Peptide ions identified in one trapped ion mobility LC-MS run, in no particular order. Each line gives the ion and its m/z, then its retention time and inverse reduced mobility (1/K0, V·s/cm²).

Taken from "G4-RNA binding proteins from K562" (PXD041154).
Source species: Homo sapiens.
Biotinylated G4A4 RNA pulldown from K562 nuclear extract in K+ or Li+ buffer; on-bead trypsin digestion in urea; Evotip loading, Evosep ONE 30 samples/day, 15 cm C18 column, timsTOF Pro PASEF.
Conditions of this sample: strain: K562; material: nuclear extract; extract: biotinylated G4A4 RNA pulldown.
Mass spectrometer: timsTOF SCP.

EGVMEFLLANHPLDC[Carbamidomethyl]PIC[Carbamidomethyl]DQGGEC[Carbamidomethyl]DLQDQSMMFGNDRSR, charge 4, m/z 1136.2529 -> 1/K0 0.964, RT 41.7 min
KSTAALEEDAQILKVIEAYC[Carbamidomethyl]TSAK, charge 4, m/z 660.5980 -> 1/K0 0.877, RT 39.0 min
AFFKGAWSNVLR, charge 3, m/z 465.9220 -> 1/K0 0.761, RT 30.6 min
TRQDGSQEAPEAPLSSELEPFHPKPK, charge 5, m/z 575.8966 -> 1/K0 0.834, RT 21.8 min
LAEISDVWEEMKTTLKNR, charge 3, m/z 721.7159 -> 1/K0 0.959, RT 36.1 min
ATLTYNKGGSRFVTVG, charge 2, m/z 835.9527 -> 1/K0 1.059, RT 20.0 min
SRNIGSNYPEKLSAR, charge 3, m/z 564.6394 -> 1/K0 0.841, RT 13.6 min
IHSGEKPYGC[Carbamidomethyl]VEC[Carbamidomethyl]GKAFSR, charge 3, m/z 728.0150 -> 1/K0 0.939, RT 13.7 min
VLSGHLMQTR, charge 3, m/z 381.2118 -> 1/K0 0.746, RT 14.7 min
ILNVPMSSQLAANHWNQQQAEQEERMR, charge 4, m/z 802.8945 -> 1/K0 1.009, RT 26.3 min
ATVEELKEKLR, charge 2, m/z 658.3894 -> 1/K0 0.960, RT 17.5 min
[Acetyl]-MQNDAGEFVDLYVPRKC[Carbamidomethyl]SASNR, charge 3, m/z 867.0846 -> 1/K0 0.981, RT 32.2 min
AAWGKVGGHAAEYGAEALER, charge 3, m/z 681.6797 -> 1/K0 0.959, RT 22.1 min
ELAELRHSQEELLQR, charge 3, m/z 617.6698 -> 1/K0 0.848, RT 21.1 min
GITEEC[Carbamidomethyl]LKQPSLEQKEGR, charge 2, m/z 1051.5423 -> 1/K0 1.142, RT 16.7 min
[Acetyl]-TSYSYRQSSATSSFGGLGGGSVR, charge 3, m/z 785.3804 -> 1/K0 1.055, RT 25.7 min
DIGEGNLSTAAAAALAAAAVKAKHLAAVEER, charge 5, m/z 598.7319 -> 1/K0 0.885, RT 38.7 min
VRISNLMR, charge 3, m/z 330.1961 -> 1/K0 0.696, RT 17.7 min
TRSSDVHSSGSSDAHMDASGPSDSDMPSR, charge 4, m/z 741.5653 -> 1/K0 0.895, RT 11.8 min
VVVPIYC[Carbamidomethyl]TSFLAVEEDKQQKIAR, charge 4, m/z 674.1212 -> 1/K0 0.904, RT 30.8 min
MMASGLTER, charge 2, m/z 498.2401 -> 1/K0 0.815, RT 16.4 min
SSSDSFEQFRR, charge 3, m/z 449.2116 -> 1/K0 0.726, RT 17.3 min
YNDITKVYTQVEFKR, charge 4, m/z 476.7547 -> 1/K0 0.749, RT 24.0 min
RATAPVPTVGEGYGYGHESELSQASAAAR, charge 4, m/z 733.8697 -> 1/K0 0.981, RT 20.7 min
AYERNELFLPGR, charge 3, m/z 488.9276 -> 1/K0 0.791, RT 22.8 min
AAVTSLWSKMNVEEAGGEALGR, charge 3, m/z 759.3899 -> 1/K0 1.002, RT 31.9 min
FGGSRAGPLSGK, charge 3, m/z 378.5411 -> 1/K0 0.669, RT 12.6 min
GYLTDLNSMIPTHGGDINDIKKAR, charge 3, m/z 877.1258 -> 1/K0 0.995, RT 28.9 min
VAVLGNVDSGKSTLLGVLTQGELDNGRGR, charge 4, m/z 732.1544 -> 1/K0 0.975, RT 35.1 min
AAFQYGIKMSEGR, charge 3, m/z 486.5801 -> 1/K0 0.788, RT 21.4 min
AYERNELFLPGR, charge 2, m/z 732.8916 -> 1/K0 1.004, RT 22.8 min
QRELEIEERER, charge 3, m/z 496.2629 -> 1/K0 0.781, RT 12.2 min
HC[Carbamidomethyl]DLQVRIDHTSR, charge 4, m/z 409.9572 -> 1/K0 0.710, RT 12.3 min
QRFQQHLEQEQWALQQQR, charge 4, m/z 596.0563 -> 1/K0 0.849, RT 20.4 min
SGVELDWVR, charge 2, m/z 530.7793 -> 1/K0 0.830, RT 29.2 min
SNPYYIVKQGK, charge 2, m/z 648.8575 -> 1/K0 0.980, RT 16.1 min
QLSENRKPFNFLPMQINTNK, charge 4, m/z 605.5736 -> 1/K0 0.851, RT 28.6 min
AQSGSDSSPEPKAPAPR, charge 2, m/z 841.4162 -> 1/K0 1.001, RT 9.2 min
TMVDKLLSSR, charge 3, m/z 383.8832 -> 1/K0 0.713, RT 23.7 min
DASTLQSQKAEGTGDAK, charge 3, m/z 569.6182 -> 1/K0 0.807, RT 9.0 min
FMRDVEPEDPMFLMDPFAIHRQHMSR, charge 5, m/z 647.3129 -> 1/K0 0.889, RT 33.1 min
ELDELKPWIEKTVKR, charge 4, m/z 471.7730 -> 1/K0 0.741, RT 26.9 min
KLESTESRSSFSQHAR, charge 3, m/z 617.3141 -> 1/K0 0.864, RT 8.3 min
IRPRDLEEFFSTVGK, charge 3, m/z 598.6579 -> 1/K0 0.815, RT 34.2 min
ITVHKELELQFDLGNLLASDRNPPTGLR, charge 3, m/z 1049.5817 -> 1/K0 1.185, RT 35.7 min
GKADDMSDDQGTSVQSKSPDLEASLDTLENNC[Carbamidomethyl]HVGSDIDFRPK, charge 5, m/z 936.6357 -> 1/K0 1.082, RT 30.0 min